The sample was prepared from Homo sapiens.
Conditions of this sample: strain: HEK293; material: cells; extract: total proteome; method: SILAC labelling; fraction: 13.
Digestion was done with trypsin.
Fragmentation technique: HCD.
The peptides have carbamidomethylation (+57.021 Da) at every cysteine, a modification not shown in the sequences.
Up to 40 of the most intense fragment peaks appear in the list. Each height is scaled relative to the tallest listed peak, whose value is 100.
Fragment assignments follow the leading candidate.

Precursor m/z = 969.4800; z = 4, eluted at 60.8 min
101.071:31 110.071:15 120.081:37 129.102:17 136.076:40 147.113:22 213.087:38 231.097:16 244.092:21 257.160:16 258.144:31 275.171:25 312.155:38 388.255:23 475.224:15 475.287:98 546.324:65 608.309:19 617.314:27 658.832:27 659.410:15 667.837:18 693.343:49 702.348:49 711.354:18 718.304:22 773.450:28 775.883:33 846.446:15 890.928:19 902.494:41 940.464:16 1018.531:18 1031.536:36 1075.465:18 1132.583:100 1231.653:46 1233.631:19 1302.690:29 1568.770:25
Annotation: imm Q at 101.071; imm H at 110.071; imm F at 120.081; y1-H2O at 129.102; imm Y at 136.076; y1 at 147.113; int(PD) at 213.087; int(ET) at 231.097; int(NE) at 244.092; y2-H2O at 257.160; y2-NH3 at 258.144; y2 at 275.171; int(PDV) at 312.155; y3 at 388.255; y4 at 475.287; y5 at 546.324; b11-H2O^2 at 608.309; b11^2 at 617.314; b12-H2O^2 at 658.832; y6 at 659.410; b12^2 at 667.837; b13-H2O^2 at 702.348; b13^2 at 711.354; int(PDVYNE) at 718.304; y7 at 773.450; b14-H2O^2 at 775.883; b7 at 846.446; b16^2 at 890.928; y8 at 902.494; b17^2 at 940.464; b9 at 1018.531; y9 at 1031.536; y10 at 1132.583; y11 at 1231.653; b11 at 1233.631; y12 at 1302.690; b14 at 1568.770
Peptide candidates:
1. LPLQQHETASQTSFPDVYNEGTQAVTEENIASLQK picked at isotope +1 (confidence 85%)
2. none of these (confidence 15%)
Elemental formula: C167H261N45O61
Matched intensity: 93%
Protein match: Golgin subfamily B member 1 (GOLGB1, Q14789)
Location: 441-475
Species: Homo sapiens
Observed mass: 3873.891 Da (M+1 peak)